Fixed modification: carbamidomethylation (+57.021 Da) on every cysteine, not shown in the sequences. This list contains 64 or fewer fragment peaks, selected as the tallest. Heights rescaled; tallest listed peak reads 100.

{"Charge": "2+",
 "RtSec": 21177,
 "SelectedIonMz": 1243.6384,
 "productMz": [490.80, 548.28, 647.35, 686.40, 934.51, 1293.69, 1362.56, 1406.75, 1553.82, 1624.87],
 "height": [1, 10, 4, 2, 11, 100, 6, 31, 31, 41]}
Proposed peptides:
  FVENGDSLAFLPYVSSLVPFER, 0.90
Mods: none
Formula: C117H172N26O34
Theoretical neutral mass: 2485.2529 Da
Matched intensity: 96%
Measured neutral mass: 2485.262 Da
Order not shown by the fragments: F1-L8, P12-V14, S15-L17, P19-R22
Peak labels: y11 at 1293.69, y14 at 1624.87, y12 at 1406.75, y13 at 1553.82, y8 at 934.51, y4 at 548.28, y5 at 647.35

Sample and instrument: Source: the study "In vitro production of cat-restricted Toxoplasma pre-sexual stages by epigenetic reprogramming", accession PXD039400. Species in the dataset: Homo sapiens and Toxoplasma gondii RH. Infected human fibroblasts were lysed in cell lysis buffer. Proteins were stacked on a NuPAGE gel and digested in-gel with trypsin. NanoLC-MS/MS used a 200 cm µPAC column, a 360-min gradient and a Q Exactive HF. Sample details: strain: RH AP2XII-1 mAID / AP2XI-2 mAID; material: infected human foreskin fibroblast cells; genotype: AP2XII-1 and AP2XI-2 conditional double knockdown (auxin-inducible degron); treatment: indole-3-acetic acid (AP2 depletion); time: 48 h; medium: DMEM with 10% fetal bovine serum. The sample was digested using trypsin. Instrument for these spectra: Q Exactive HF.